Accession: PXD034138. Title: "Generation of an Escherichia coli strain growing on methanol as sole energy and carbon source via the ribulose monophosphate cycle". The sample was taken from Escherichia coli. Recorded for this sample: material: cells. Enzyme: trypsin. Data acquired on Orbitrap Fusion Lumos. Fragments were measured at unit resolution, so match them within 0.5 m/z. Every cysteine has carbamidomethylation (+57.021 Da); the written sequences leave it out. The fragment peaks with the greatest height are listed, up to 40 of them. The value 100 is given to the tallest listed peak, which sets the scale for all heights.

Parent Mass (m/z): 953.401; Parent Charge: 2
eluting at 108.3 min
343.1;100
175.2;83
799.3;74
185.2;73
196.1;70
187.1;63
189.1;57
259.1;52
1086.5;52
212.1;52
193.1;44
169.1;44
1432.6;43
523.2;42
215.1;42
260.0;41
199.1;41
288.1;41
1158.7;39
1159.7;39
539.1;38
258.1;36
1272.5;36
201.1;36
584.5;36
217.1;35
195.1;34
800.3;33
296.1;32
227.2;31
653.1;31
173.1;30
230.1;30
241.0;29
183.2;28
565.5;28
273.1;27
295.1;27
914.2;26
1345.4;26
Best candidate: MGATICWGDDYISCTR
Estimated confidence: secure, 99%
Calculated mass: 1904.7855 Da; Share of listed intensity explained: 32%; Bond coverage: 8 of 15; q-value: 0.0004; Observed mass: 1904.787 Da
Fragment assignments:
343.1;100 = b4-H2O
175.2;83 = y1
799.3;74 = y6
185.2;73 = unassigned
196.1;70 = unassigned
187.1;63 = unassigned
189.1;57 = b2
259.1;52 = unassigned
1086.5;52 = y9
212.1;52 = unassigned
193.1;44 = unassigned
169.1;44 = unassigned
1432.6;43 = y11
523.2;42 = y4
215.1;42 = unassigned
260.0;41 = unassigned
199.1;41 = unassigned
288.1;41 = unassigned
1158.7;39 = unassigned
1159.7;39 = unassigned
539.1;38 = unassigned
258.1;36 = unassigned
1272.5;36 = y10
201.1;36 = unassigned
584.5;36 = unassigned
217.1;35 = unassigned
195.1;34 = unassigned
800.3;33 = y6 iso1
296.1;32 = unassigned
227.2;31 = unassigned
653.1;31 = unassigned
173.1;30 = unassigned
230.1;30 = unassigned
241.0;29 = unassigned
183.2;28 = unassigned
565.5;28 = unassigned
273.1;27 = unassigned
295.1;27 = unassigned
914.2;26 = y7
1345.4;26 = unassigned